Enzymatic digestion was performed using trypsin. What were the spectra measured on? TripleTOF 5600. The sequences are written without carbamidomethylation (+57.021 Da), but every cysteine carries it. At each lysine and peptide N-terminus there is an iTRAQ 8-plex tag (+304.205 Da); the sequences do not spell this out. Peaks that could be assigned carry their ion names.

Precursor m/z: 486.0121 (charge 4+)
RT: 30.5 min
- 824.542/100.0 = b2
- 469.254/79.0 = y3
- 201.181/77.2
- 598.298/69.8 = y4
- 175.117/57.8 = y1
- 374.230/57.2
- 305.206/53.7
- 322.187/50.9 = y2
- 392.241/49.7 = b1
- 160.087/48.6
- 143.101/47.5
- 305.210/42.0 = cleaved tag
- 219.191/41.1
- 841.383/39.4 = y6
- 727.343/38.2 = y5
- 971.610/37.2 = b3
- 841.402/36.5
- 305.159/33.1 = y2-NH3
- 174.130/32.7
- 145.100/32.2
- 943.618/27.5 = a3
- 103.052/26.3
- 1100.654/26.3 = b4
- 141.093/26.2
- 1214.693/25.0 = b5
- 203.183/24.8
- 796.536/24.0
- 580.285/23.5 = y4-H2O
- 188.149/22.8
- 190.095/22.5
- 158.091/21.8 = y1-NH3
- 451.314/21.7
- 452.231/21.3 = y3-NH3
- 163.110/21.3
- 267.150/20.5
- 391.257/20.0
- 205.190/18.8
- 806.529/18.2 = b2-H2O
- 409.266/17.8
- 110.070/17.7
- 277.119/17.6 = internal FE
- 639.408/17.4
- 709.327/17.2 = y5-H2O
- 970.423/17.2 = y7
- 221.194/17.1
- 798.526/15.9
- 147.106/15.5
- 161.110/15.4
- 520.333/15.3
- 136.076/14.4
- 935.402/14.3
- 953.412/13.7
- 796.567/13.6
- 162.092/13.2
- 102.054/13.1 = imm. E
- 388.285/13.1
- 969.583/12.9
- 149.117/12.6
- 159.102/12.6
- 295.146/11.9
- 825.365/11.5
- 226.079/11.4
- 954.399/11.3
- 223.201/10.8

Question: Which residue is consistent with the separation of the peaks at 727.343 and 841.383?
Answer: Peak-to-peak difference 114.040; matches asparagine (N), residue mass 114.043.

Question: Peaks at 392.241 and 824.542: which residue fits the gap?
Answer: The step is 432.301; lysine (K) with an iTRAQ 8-plex tag has residue mass 432.300 and matches it.

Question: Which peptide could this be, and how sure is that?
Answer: SKFENEEFFR (very high, 99%)

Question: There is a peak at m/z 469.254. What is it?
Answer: The peak at m/z 469.254 is assigned to y3, which represents the last 3 residues (FFR), charge 1+.